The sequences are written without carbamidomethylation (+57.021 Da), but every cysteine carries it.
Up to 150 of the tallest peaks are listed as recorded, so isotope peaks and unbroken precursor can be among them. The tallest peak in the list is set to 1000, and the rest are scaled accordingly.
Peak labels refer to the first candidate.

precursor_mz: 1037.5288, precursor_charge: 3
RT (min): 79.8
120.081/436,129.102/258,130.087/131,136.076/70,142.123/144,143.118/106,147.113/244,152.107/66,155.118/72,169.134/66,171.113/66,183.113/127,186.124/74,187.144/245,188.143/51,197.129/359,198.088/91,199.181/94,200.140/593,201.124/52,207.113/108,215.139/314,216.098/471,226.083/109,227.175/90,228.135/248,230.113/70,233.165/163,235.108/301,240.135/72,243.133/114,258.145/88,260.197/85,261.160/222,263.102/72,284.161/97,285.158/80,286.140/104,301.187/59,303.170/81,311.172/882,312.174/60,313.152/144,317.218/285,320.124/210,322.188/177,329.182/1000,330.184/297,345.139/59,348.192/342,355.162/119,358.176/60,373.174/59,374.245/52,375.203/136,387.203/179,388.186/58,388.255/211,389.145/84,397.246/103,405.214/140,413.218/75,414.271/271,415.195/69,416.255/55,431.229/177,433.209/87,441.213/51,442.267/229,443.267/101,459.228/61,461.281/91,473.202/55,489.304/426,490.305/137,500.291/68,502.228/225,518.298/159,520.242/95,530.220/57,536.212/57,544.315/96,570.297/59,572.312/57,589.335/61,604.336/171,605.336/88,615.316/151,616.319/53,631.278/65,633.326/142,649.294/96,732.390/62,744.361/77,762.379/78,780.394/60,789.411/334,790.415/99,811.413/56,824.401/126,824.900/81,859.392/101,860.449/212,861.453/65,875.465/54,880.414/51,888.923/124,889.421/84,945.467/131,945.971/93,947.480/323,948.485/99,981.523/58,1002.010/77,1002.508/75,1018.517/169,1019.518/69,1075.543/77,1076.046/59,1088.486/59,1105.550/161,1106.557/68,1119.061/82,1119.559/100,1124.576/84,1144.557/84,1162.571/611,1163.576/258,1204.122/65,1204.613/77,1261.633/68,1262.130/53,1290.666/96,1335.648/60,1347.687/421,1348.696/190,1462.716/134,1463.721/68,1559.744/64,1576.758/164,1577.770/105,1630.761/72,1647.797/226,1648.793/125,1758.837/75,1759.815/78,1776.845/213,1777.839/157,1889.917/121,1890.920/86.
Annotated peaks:
147.11: y1 +K
260.20: y2 +I
317.22: y3 +G
388.26: y4 +A
489.30: y5 +T
604.34: y6 +D
732.39: y7 +Q
789.41: y8 +G
860.45: y9 +A
947.48: y10 +S
1018.52: y11 +A
1105.55: y12 +S
1162.57: y13 +G
1290.67: y14 +K
1347.69: y15 +G
1462.72: y16 +D
1576.76: y17 +N
1647.80: y18 +A
824.40: y18++
1776.85: y19 +E
888.92: y19++
1889.92: y20 +I
945.47: y20++
1002.01: y21++ +L
1075.54: y22++ +F
1119.06: y23++ +S
1261.63: y26++ +DGL
215.14: b2 +LT
329.18: b3 +N
442.27: b4 +L
589.34: b5 +F
129.10: y1-H2O
130.09: y1-NH3
1144.56: y13-H2O
1559.74: y17-NH3
1630.76: y18-NH3
1758.84: y19-H2O
1759.82: y19-NH3
880.41: y19-NH3++
197.13: b2-H2O
311.17: b3-H2O
572.31: b5-NH3
744.36: b7-NH3
187.14: a2
301.19: a3
414.27: a4
143.12: int. GL-CO
171.11: int. GL
183.11: int. LS-H2O
186.12: int. GK
198.09: int. TN-H2O
199.18: int. LI-CO
200.14: int. NL-CO
201.12: int. LS
207.11: int. SF-CO
216.10: int. TN
227.18: int. LI
228.14: int. NL
230.11: int. ASA
233.17: int. LF-CO
235.11: int. SF
240.14: int. GLS-H2O
243.13: int. IE
258.15: int. GLS
261.16: int. LF
263.10: int. FD
286.14: int. DGL
320.12: int. FDG
330.18: int. LSF-H2O
345.14: int. QDT
348.19: int. LSF
373.17: int. DGLS
374.25: int. FLI
375.20: int. NLF
405.21: int. GLSF
415.20: int. NDGK
433.21: int. LFDG
120.08: immonium F
312.17: b3-H2O isotope
443.27: b4 isotope
490.31: y5 isotope
605.34: y6 isotope
790.42: y8 isotope
824.90: y18++ isotope
861.45: y9 isotope
889.42: y19++ isotope
945.97: y20++ isotope
948.49: y10 isotope
1002.51: y21++ isotope
1019.52: y11 isotope
1076.05: y22++ isotope
1106.56: y12 isotope
1119.56: y23++ isotope
1163.58: y13 isotope
1262.13: y26++ isotope
1348.70: y15 isotope
1463.72: y16 isotope
1577.77: y17 isotope
1648.79: y18 isotope
1777.84: y19 isotope
1890.92: y20 isotope
Putative IDs:
1. LTNLFDGLSFLIEANDGKGSASAGQDTAGIK - confident
PTMs: none | Formula: C135H216N36O48 | Calculated mass: 3109.5568 Da | Mass error: +2.5 ppm | Matched intensity: 80% | Residues whose order the peaks leave open: L1-T2, D6-L8

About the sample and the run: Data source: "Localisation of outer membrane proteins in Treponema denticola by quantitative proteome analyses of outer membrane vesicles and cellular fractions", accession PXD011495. The sample derives from Treponema denticola ATCC 35405. Recorded for this sample: strain: ATCC 35405. The peptides come from proteins digested with trypsin. Precursors were fragmented using HCD; instrument: Q Exactive.